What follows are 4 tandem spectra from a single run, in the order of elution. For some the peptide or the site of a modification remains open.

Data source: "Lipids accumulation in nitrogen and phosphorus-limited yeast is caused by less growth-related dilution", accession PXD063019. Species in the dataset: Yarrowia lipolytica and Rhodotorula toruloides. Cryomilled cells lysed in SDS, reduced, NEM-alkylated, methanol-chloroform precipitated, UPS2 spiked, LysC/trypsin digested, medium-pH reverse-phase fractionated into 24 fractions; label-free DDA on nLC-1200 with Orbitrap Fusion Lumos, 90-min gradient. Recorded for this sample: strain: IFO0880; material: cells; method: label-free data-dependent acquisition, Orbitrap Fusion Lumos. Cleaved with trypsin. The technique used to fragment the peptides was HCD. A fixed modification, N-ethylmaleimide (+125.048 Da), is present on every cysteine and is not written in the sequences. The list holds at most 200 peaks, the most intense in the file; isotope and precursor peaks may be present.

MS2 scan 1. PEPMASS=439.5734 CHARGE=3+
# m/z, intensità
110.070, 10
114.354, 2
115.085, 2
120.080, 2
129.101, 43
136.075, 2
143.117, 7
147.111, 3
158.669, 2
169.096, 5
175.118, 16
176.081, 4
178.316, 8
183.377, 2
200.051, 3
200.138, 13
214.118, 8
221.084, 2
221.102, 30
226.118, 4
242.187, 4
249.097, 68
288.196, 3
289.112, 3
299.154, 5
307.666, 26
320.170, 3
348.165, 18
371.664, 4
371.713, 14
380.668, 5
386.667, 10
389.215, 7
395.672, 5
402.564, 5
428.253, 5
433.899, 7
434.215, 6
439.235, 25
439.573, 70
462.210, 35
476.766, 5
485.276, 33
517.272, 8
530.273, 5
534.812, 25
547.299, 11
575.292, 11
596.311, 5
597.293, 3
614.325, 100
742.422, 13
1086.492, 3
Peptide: unassigned
Precursor neutral mass: 1315.698 Da

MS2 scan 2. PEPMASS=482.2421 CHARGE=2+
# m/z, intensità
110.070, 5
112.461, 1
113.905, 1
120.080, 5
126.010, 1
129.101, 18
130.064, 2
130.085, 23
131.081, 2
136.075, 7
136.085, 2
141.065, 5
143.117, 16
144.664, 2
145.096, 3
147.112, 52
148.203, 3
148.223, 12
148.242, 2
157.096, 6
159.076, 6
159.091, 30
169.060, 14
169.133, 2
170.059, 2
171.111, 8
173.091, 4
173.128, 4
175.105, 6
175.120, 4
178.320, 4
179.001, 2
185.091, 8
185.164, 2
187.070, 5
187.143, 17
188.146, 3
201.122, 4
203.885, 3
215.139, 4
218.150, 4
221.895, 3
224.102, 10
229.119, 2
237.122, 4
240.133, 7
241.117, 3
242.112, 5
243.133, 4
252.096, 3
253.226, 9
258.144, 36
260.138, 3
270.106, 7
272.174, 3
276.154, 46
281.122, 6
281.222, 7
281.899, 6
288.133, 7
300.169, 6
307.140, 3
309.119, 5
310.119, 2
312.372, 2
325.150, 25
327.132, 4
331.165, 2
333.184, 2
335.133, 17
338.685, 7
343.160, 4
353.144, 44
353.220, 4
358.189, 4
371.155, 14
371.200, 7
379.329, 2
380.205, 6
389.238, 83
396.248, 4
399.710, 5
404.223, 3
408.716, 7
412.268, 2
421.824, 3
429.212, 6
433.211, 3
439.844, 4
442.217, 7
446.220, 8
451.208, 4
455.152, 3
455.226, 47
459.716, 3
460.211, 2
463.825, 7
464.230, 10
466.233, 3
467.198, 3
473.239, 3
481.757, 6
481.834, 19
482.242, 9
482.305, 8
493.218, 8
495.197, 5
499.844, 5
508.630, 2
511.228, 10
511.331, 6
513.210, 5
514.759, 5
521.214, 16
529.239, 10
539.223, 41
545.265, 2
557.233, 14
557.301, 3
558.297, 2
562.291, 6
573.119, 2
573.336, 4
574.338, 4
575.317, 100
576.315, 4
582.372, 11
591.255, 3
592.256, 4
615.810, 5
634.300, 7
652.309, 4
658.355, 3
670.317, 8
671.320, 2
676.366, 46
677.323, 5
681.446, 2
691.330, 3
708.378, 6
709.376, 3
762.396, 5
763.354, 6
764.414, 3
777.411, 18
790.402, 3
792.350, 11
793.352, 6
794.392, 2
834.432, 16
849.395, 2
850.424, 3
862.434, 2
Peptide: EGTTWLEK [very high]
Calculated monoisotopic mass: 962.4709 Da
Mass error: -1.3 ppm
Bond coverage: 7 of 7
Precursor neutral mass: 962.470 Da
Order not fixed by the main ion series: none
Fragment assignments:
147.112: y1
276.154: y2
389.238: y3
575.317: y4
676.366: y5
338.685: y5++
777.411: y6
834.432: y7
187.070: b2
129.101: y1-H2O
130.085: y1-NH3
258.144: y2-H2O
557.301: y4-H2O
658.355: y5-H2O
380.205: y6-H2O++
408.716: y7-H2O++
169.060: b2-H2O
270.106: b3-H2O
371.155: b4-H2O
557.233: b5-H2O
670.317: b6-H2O
159.076: a2
473.239: precursor-H2O++
482.242: precursor++
215.139: int(LE-CO)
243.133: int(LE)
260.138: int(TW-CO)
272.174: int(WL-CO)
288.133: int(TW)
300.169: int(WL)
429.212: int(WLE)
159.091: Imm-W
576.315: y4 M+1
671.320: b6-H2O M+1

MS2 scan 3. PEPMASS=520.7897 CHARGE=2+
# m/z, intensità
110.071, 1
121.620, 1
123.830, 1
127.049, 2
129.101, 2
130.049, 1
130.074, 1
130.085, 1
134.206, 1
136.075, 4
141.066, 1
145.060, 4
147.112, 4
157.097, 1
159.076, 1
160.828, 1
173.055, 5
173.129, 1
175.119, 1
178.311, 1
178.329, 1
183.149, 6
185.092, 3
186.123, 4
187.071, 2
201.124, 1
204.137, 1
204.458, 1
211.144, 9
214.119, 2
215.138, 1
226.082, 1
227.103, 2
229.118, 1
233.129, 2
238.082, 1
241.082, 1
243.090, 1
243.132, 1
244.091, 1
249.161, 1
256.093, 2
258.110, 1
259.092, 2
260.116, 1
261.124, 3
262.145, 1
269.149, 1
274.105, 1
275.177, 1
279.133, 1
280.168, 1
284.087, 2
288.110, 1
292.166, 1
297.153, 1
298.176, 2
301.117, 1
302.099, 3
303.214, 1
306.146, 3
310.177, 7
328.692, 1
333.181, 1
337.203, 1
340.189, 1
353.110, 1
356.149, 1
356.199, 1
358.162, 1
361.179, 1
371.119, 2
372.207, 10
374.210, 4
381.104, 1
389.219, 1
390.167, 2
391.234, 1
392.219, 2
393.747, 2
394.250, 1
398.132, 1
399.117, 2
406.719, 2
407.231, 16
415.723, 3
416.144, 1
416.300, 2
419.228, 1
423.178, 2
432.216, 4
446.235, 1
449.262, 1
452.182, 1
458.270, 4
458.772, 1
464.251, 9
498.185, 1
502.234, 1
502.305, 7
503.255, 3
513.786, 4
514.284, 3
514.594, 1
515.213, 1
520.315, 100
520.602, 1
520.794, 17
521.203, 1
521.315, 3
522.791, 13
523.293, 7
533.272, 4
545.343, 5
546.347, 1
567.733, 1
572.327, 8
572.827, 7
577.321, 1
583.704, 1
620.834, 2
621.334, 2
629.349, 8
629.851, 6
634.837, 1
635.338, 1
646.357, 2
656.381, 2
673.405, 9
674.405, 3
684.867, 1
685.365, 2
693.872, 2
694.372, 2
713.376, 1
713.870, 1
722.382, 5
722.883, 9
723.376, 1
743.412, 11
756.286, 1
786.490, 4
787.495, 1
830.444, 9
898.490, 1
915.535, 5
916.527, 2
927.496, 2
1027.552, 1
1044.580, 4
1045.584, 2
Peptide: LPSPLSSPSR [high]
Calculated monoisotopic mass: 1039.5662 Da
Mass error: -1.3 ppm
Bond coverage: 7 of 9
Precursor neutral mass: 1039.565 Da
Order not fixed by the main ion series: S7-S9
Fragment assignments:
175.119: y1
446.235: y4
533.272: y5
646.357: y6
743.412: y7
372.207: y7++
830.444: y8
415.723: y8++
927.496: y9
464.251: y9++
211.144: b2
298.176: b3
406.719: y8-H2O++
280.168: b3-H2O
183.149: a2
520.794: precursor++

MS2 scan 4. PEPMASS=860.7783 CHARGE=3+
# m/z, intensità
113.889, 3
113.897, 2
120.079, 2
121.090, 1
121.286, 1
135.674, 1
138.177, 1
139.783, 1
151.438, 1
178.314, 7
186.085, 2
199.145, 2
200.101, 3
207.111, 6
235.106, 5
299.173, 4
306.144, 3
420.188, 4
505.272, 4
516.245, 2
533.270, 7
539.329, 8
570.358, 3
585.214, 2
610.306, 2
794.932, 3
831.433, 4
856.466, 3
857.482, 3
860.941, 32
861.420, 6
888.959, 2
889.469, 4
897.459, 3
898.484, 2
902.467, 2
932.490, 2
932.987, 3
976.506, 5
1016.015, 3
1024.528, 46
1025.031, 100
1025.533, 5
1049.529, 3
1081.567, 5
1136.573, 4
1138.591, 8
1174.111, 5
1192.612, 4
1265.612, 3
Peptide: SFANLPSSSTARPPVPDWSPLPTR [high]
Calculated monoisotopic mass: 2579.3132 Da
Mass error: -0.1 ppm
Bond coverage: 8 of 23
Organism: Rhodotorula toruloides
Precursor neutral mass: 2579.313 Da
Order not fixed by the main ion series: S1-F2, P6-S7, S8-T10, A11-R12, P13-D17, W18-R24
Fragment assignments:
856.466: y7
794.932: y14++
932.490: y17++
1024.528: y19++
235.106: b2
306.144: b3
420.188: b4
533.270: b5
610.306: b12++
1016.015: y19-NH3++
516.245: b5-NH3
207.111: a2
505.272: a5
299.173: int(ANL)
120.079: Imm-F
932.987: y17++ M+1
1025.031: y19++ M+1
1025.533: y19++ M+2